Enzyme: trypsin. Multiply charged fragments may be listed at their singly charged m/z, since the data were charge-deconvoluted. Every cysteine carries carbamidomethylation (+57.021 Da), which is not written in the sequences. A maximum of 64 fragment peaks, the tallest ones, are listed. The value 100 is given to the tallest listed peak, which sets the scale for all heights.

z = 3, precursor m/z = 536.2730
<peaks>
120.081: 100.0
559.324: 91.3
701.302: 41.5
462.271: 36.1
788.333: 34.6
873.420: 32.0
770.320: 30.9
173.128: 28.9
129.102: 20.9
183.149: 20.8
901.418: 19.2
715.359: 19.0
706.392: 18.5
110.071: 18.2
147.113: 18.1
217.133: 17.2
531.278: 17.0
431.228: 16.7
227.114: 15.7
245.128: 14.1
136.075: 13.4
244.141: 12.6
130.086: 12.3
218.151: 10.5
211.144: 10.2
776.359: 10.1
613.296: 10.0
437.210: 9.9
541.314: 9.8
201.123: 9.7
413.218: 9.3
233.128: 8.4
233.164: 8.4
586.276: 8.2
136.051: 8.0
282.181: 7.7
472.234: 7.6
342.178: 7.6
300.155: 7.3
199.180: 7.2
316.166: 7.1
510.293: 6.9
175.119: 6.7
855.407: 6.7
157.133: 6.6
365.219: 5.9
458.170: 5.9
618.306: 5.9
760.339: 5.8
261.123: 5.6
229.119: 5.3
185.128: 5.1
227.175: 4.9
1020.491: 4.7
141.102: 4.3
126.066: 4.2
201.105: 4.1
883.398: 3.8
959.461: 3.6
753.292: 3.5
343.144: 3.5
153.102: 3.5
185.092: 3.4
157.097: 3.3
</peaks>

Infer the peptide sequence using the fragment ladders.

The neutral mass of the precursor (m/z 536.2730, 3+) is 1605.797 Da.

y series (read from the C-terminus; start 19.018, water plus a proton):
y1 147.113: +128.095 = K
y2 218.151: +71.038 = A
y3 365.219: +147.068 = F
y4 462.271: +97.052 = P
y5 559.324: +97.053 = P
y6 706.392: +147.068 = F
Gap from the last y ion to MH+: 900.41 = an unread stretch

With a proton (1.007) as the starting point, the b ladder from the N-terminus reads:
b2 244.141: +243.134 = a gap that fits D + K, or R + S (order open)
b4 472.234: +228.093 = a gap that fits D + L/I, or E + V, or M + P, or N + N (order open)
b5 586.276: +114.042 = N
b6 701.302: +115.026 = D
b7 788.333: +87.031 = S
b8 901.418: +113.085 = L/I

Sequence with mass gaps: (243.134 Da)(228.093 Da)NDSLFPPFAK. Each L may be isoleucine.

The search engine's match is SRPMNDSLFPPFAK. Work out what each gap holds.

243.134: SR, 243.133 by calculation
228.093: PM, 228.093 by calculation
Total: 1605.797 Da calculated, 1605.797 Da from the precursor.

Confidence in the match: 0.99
Labelled peaks:
imm. F 120.081
y1-H2O 129.102
y1-NH3 130.086
y1 147.113
y2-NH3 201.123
int. FP-CO 217.133
y2 218.151
b2-NH3 227.114
b2 244.141
int. FP 245.128
int. PFA 316.166
int. FPP 342.178
int. PMN 343.144
y3 365.219
int. PPFA 413.218
int. PMND 458.170
y4 462.271
b4 472.234
y5 559.324
b5 586.276
b6 701.302
y6 706.392
a7 760.339
b7-H2O 770.320
b7 788.333
a8 873.420
b8 901.418